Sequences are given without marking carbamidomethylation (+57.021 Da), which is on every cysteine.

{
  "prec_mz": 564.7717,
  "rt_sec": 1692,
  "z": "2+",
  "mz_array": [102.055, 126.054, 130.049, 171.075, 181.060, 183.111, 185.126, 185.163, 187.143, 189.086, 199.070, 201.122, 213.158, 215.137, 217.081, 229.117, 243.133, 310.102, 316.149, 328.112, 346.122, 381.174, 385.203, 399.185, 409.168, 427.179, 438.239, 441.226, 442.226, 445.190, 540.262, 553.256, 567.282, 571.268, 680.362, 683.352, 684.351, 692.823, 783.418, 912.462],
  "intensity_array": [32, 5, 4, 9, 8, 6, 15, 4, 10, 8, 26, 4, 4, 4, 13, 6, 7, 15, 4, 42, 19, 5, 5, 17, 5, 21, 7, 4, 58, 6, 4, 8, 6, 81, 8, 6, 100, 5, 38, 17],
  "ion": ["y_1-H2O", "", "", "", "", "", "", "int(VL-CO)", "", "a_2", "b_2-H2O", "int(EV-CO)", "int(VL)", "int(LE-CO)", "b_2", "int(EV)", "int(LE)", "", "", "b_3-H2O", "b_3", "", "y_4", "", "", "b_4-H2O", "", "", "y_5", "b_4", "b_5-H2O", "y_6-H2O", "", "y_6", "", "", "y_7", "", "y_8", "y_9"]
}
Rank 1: SQ[Deamidated]EVLEGAPPT (probable)
Calculated monoisotopic mass: 1127.5346 Da
Taxon: Homo sapiens
Measured neutral mass: 1127.529 Da

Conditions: The sample was obtained from Homo sapiens. The fragments were produced by HCD.